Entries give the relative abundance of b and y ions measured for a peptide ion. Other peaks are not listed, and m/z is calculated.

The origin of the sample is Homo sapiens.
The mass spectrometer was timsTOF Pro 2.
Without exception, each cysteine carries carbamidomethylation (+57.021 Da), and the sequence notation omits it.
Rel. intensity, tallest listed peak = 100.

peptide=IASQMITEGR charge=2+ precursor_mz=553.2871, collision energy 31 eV
232.140		6 y2
272.160		24 b3
361.183		43 y3
400.219		18 b4
462.231		90 y4
531.260		12 b5
575.315		82 y5
644.344		23 b6
706.355		100 y6
834.414		14 y7
921.446		54 y8
992.483		50 y9

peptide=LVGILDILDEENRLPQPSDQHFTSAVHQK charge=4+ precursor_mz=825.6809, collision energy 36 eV
213.160		46 b2
270.181		60 b3
275.171		100 y2
383.265		37 b4
412.230		18 y3
496.349		13 b5
527.775		35 y9^2+
582.336		6 y5
591.804		45 y10^2+
611.376		53 b6
692.834		26 y12^2+
724.460		26 b7
740.904		14 b13^2+
741.360		18 y13^2+
770.416		45 y7
797.446		30 b14^2+
853.916		18 y15^2+
910.458		23 y16^2+
917.484		24 y8
988.508		14 y17^2+
1002.044		7 b18^2+
1054.543		6 y9
1110.051		14 y19^2+
1174.573		59 y20^2+
1232.086		39 y21^2+
1288.628		12 y22^2+
1297.628		7 y11
1324.699		20 b12
1402.684		10 y24^2+
1481.713		21 y13

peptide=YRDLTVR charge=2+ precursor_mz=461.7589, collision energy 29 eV
274.187		51 y2
320.172		65 b2
375.235		8 y3
435.199		32 b3
488.319		21 y4
548.283		8 b4
603.346		100 y5
649.330		24 b5
748.399		18 b6

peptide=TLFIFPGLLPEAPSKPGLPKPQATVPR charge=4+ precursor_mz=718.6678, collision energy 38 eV
215.139		22 b2
272.172		11 y2
362.207		58 b3
371.240		46 y3
384.722		45 y7^2+
472.288		11 y4
475.292		55 b4
497.296		73 y9^2+
543.325		33 y5
630.875		44 y12^2+
671.383		74 y6
694.922		100 y13^2+
768.436		37 y7
786.965		25 y15^2+
822.483		22 y16^2+
887.005		35 y17^2+
896.531		23 y8
935.531		14 y18^2+
992.073		30 y19^2+
993.584		40 y9
1077.126		23 y21^2+
1125.652		11 y22^2+
1199.186		54 y23^2+
1260.742		44 y12
1299.735		10 b12
1475.869		10 y14

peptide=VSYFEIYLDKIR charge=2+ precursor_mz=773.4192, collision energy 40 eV
350.171		80 b3
416.298		82 y3
497.239		43 b4
531.325		45 y4
626.282		59 b5
644.409		29 y5
739.366		23 b6
807.472		67 y6
902.429		11 b7
920.556		14 y7
1049.599		100 y8
1196.667		43 y9
1359.731		35 y10
1446.763		26 y11

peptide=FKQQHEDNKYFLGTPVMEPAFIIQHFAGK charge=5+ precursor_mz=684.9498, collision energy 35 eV
276.171		58 b2
280.153		29 y5^2+
335.177		33 b5^2+
404.229		31 b3
422.240		51 y4
457.212		100 b7^2+
514.233		30 b8^2+
530.801		30 y9^2+
559.299		96 y5
566.319		55 y10^2+
578.281		8 b9^2+
614.846		48 y11^2+
659.812		14 b10^2+
669.347		18 b5
679.367		37 y12^2+
687.357		22 y6
733.347		17 b11^2+
744.887		20 y13^2+
794.421		20 y14^2+
800.441		59 y7
818.399		35 b13^2+
868.923		20 b14^2+
913.416		29 b7
913.525		44 y8
917.450		14 b15^2+
966.984		18 b16^2+
1027.459		20 b8
1032.504		21 b17^2+
1060.594		35 y9
1131.631		30 y10
1228.684		16 y11
1431.718		13 b24^2+
1465.686		12 b11
1637.811		6 b28^2+

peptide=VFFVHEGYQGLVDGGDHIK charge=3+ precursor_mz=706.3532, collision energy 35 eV
247.144		4 b2
313.666		4 y6^2+
394.213		5 b3
397.256		5 y3
420.714		34 y8^2+
477.256		8 y9^2+
493.281		18 b4
505.767		21 y10^2+
512.283		27 y4
554.267		15 b9^2+
569.304		9 y5
569.796		13 y11^2+
582.777		32 b10^2+
626.326		66 y6
741.353		100 y7
759.382		15 b6
812.889		10 y15^2+
816.404		22 b7
840.421		31 y8
862.424		10 y16^2+
929.431		4 b17^2+
935.958		15 y17^2+
953.505		8 y9
979.467		4 b8
1010.527		46 y10
1107.526		23 b9
1138.585		4 y11
1164.547		24 b10
1277.631		23 b11
1358.670		17 y13
1491.727		16 b13